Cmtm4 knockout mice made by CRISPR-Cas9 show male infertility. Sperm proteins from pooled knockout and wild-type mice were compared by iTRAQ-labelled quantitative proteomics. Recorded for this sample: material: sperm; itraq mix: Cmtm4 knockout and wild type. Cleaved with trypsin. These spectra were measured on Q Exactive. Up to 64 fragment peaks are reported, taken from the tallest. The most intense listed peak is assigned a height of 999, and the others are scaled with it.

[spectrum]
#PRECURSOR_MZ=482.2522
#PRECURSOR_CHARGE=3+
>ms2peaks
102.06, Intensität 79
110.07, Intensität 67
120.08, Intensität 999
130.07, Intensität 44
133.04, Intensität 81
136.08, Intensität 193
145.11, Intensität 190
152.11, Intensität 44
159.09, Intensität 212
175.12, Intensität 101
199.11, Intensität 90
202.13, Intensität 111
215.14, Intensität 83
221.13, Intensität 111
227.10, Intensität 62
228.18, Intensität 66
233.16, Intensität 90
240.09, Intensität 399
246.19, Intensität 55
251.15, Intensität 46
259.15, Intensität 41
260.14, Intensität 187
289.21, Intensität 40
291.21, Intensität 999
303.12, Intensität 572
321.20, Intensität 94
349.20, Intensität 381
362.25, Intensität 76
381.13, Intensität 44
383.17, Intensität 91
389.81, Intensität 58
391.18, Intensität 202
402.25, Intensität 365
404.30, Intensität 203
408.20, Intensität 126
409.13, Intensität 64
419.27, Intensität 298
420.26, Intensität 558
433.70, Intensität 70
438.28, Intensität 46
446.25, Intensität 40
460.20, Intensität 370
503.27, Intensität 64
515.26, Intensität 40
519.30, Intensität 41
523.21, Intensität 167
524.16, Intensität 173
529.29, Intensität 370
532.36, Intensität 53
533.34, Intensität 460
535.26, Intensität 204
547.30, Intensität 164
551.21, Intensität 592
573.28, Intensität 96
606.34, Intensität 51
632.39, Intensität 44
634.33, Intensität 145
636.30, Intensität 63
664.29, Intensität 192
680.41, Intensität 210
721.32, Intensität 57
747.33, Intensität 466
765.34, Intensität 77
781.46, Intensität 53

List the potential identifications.
1) (+144.10)-DMC(+57.02)LTFLEK(+144.10) (99%)

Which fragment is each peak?
291.21: y1 +K(+144.10) | 420.26: y2 +E | 533.34: y3 +L | 680.41: y4 +F | 781.46: y5 +T | 260.14: b1 +(+144.10)-D | 391.18: b2 +M | 551.21: b3 +C(+57.02) | 664.29: b4 +L | 765.34: b5 +T | 402.25: y2-18 | 747.33: b5-18 | 523.21: a3 | 636.30: a4 | 215.14: int LT | 102.06: imm E | 120.08: imm F | 133.04: imm C(cam) | 145.11: cleaved tag

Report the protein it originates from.
Ankyrin repeat and EF-hand domain-containing protein 1 (Ankef1, Q9D2J7), residues 165 to 173.